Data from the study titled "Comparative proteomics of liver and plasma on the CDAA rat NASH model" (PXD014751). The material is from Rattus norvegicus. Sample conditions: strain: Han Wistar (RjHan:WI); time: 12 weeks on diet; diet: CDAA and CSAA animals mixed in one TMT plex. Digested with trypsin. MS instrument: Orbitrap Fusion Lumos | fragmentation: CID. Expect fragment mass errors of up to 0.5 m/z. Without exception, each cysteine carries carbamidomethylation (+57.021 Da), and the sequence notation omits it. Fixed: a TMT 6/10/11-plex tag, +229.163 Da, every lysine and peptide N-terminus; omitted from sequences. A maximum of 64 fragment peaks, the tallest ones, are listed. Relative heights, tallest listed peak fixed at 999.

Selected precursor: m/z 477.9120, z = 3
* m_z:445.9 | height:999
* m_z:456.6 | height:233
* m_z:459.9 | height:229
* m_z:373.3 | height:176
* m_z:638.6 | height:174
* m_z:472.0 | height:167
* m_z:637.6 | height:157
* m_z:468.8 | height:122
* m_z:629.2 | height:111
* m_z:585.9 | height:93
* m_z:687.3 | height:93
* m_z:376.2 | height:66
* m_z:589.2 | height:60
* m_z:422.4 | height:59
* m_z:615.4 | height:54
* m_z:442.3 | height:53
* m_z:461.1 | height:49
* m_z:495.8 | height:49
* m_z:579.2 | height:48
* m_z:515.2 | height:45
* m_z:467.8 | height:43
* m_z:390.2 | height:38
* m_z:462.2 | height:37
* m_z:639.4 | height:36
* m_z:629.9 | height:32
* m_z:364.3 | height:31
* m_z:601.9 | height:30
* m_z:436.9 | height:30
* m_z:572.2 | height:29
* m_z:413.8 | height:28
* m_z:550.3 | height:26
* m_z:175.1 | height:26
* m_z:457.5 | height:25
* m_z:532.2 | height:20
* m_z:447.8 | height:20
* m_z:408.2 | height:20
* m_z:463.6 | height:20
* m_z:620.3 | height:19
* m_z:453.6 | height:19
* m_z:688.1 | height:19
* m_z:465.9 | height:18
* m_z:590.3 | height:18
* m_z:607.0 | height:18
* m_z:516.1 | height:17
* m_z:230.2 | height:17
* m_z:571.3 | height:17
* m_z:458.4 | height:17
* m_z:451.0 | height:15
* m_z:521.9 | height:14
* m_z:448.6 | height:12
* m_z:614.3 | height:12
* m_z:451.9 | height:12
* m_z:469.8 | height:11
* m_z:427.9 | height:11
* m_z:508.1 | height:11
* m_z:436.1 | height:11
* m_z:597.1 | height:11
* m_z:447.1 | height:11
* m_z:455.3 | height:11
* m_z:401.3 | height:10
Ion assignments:
ion	m/z
y1 +R	175.1
y4 +GAS	390.2
y6 +AA	532.2
y7 +G	589.2
b6	572.2
b7 +D	687.3
b12++	550.3
b13++ +A	585.9
b14++ +S	629.2
y8++ or a3	373.3
p-H2O+++	472.0
y7 iso1	590.3
b7 iso1	688.1
Top hit: GGGGGGDRGAAGASR - near certain, 99%
Formula: C52[13C]4H95N22[15N]O21 | Calculated monoisotopic mass: 1430.7177 Da | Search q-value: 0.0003 | Observed mass: 1430.714 Da | Cleavage: one end was not made by the enzyme